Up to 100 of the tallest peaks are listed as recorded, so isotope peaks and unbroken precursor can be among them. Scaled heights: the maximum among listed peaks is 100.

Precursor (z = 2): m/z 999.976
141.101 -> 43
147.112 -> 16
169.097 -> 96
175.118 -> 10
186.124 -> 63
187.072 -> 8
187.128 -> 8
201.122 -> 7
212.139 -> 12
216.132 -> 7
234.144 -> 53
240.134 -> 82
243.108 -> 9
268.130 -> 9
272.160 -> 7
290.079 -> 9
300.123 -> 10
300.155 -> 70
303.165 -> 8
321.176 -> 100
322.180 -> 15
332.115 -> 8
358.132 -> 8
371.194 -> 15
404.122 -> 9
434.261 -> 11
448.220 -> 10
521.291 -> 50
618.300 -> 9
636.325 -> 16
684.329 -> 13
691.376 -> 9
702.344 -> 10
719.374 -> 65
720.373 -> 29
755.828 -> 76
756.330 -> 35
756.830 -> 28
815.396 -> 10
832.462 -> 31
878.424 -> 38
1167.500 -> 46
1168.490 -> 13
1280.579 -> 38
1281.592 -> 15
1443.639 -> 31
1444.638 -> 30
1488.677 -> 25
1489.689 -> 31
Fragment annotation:
y1 +K: 147.112
y2 +S: 234.144
y3 +S: 321.176
y4 +I: 434.261
y5 +S: 521.291
y6 +D: 636.325
y8 +NQ: 878.424
y10 +C(+57.02)E: 1167.500
y11 +I: 1280.579
y12 +Y: 1443.639
b2 +AD: 187.072
b3 +L: 300.155
b4 +A: 371.194
b6 +K(+57.02)Y: 719.374
b7 +I: 832.462
b10^2 +C(+57.02)EN: 618.300
y2-H2O: 216.132
y3-H2O: 303.165
b6-NH3: 702.344
a3: 272.160
a6: 691.376
SI internal: 201.122
NQ internal: 243.108
C(+57.02)E internal: 290.079
C(+57.02)EN internal: 404.122
y3 13C: 322.180
b6 13C: 720.373
y11 13C: 1281.592
y12 13C: 1444.638
Leading candidate: ADLAK(+57.02)YIC(+57.02)ENQDSISSK (confidence 0.90)
PTMs: carbamidomethylation on K5 and carbamidomethylation on C8
Cleavages seen: 14 of 16
Observed mass: 1997.937 Da
Stretches of unproven order: A1-D2, C8-E9

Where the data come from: The sample was prepared from Homo sapiens. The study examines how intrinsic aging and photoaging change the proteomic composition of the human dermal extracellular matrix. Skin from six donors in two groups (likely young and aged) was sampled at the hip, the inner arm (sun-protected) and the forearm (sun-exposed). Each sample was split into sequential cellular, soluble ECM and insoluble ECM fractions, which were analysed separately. Digestion was done with trypsin. Data were collected on LTQ Orbitrap Velos.